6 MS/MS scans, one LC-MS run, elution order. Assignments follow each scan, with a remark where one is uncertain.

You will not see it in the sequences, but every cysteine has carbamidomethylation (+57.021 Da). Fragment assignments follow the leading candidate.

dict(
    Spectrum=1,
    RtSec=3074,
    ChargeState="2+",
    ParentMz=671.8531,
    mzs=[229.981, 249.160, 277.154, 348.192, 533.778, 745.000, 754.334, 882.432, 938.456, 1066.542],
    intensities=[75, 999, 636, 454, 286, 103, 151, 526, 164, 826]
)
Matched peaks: 754.334 (y6) | 882.432 (y7 +K) | 1066.542 (y9 +AI) | 533.778 (y9²⁺) | 277.154 (b2 +YI) | 348.192 (b3 +A) | 249.160 (a2)
Interpretation: YIAIKEEQAQK with a sodium ion in place of a proton (+21.982 Da) (unlocalised) (40%); anything else (60%)

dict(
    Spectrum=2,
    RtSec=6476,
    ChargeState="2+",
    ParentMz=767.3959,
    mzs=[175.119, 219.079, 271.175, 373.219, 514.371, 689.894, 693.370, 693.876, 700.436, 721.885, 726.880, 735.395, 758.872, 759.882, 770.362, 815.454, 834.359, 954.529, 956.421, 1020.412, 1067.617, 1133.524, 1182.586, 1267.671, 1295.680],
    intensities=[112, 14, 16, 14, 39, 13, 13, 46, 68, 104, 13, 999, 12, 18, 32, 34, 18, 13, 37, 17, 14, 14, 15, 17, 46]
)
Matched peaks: none made
Interpretation: no reliable match

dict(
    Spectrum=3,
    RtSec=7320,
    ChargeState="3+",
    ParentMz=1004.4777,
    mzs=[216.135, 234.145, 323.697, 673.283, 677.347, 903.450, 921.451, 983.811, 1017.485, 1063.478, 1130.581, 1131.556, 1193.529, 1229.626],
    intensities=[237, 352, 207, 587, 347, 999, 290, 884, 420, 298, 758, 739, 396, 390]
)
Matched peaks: 234.145 (y2 +SK) | 677.347 (y6) | 903.450 (y8 +PE) | 1017.485 (y9 +N) | 1130.581 (y10 +I) | 1229.626 (y11 +V) | 673.283 (b6) | 1063.478 (b9 +LYN) | 216.135 (y2-H2O)
Interpretation: TREGNDLYNEMIESKVINPENLSESK selected as M+2 (45%); TREGNDLYN[Deamidated]EMIESKVINPENLSESK selected as M+1 (35%); TREGNDLYNEMIESKVIN[Deamidated]PENLSESK selected as M+1 (10%)
The extra dalton could be deamidation or an isotope peak.

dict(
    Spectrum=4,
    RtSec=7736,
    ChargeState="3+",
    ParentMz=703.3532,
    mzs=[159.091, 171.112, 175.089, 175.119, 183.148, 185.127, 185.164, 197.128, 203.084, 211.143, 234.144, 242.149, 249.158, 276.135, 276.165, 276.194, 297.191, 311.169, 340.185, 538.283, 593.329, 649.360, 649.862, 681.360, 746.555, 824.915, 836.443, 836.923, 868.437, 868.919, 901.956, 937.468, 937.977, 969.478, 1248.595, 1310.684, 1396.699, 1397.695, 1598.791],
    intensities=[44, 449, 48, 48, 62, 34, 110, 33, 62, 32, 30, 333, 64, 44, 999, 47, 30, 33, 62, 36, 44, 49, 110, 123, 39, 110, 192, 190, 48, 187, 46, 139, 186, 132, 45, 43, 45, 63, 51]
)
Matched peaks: 175.119 (y1 +R) | 276.165 (y2 +T) | 681.360 (y12²⁺) | 824.915 (y15²⁺ +ATD) | 868.437 (y16²⁺ +S) | 969.478 (y18²⁺ +AM) | 171.112 (b2 +AV) | 242.149 (b3 +A) | 649.360 (y12-CH4SO²⁺) | 937.468 (y18-CH4SO²⁺) | 175.089 (internal AM-CO) | 203.084 (internal AM) | 937.977 (y18-CH4SO²⁺ 13C)
Interpretation: AVAMSATDGLVRGM[Oxidation]EVVD[Methyl]TR (15%); AVAMSATDGLVR[Methyl]GM[Oxidation]EVVDTR (10%); AVAMSATDGLVRGM[Oxidation]E[Methyl]VVDTR (10%); anything else (65%)
Positional isomers that this scan does not fully resolve.

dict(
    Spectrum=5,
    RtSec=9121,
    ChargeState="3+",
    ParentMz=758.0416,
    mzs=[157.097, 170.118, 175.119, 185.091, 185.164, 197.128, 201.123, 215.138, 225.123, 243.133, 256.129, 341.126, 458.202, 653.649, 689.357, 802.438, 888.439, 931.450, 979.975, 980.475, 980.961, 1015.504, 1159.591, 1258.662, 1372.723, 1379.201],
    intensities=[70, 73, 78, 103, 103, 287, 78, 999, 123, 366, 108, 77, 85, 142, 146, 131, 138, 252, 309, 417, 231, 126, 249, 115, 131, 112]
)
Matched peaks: 689.357 (y5) | 802.438 (y6 +I) | 1159.591 (y9 +DEL) | 1258.662 (y10 +V) | 1372.723 (y11 +N) | 931.450 (y15²⁺) | 979.975 (y16²⁺ +P) | 653.649 (y16³⁺) | 1015.504 (y17²⁺ +A) | 243.133 (b2 +EI) | 225.123 (b2-H2O) | 215.138 (a2) | 157.097 (internal PS-CO) | 185.091 (internal PS) | 256.129 (internal APS) | 980.475 (y16²⁺ 13C)
Interpretation: EIAPSCVE[Methyl]NVDELIERQEK (35%); anything else (65%)

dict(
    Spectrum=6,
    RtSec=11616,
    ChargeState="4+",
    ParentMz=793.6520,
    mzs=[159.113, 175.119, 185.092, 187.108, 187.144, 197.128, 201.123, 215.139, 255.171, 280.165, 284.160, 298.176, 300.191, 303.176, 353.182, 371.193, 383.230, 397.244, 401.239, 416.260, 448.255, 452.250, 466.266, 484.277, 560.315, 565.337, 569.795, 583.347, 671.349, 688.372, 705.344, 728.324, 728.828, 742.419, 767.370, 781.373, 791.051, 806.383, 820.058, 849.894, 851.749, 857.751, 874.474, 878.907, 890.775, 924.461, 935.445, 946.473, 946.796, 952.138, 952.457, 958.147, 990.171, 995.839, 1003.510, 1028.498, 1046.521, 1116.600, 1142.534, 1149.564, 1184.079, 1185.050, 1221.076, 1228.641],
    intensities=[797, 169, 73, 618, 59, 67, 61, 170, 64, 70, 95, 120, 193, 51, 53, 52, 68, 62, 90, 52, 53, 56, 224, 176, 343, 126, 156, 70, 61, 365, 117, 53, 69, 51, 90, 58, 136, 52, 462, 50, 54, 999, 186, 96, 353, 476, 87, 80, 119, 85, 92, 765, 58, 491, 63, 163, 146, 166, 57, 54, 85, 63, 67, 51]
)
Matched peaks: 175.119 (y1 +R) | 303.176 (y2 +Q) | 416.260 (y3 +I) | 560.315 (y5 +GS) | 688.372 (y6 +Q) | 874.474 (y8 +SV) | 1003.510 (y9 +E) | 1116.600 (y10 +L) | 806.383 (y15²⁺) | 705.344 (y20³⁺) | 767.370 (y22³⁺ +AD) | 791.051 (y23³⁺ +A) | 857.751 (y25³⁺ +VT) | 890.775 (y26³⁺ +V) | 924.461 (y27³⁺ +T) | 958.147 (y28³⁺ +T) | 995.839 (y29³⁺ +I) | 187.108 (b2 +SV) | 300.191 (b3 +I) | 401.239 (b4 +T) | 1028.498 (b21²⁺) | 1149.564 (b23²⁺ +LE) | 671.349 (y6-NH3) | 383.230 (b4-H2O) | 484.277 (b5-H2O) | 583.347 (b6-H2O) | 1184.079 (b24-H2O²⁺) | 159.113 (a2) | 185.092 (internal PS) | 187.144 (internal IT-CO) | 197.128 (internal IT-H2O) | 201.123 (internal TV) | 215.139 (internal IT)
Interpretation: SVITTVVTAADAAGRFPSSSDLESVQGSIQR with a sodium ion in place of a proton (+21.982 Da) (unlocalised) (90%)

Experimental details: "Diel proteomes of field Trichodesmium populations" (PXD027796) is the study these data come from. Experimental condition: organism: Trichodesmium; material: colonies of mixed morphology; setting: open ocean surface, subtropical Atlantic; extract: SDS protein extract, tryptic digest. Protease used: trypsin. The instrument in this experiment was Q Exactive HF.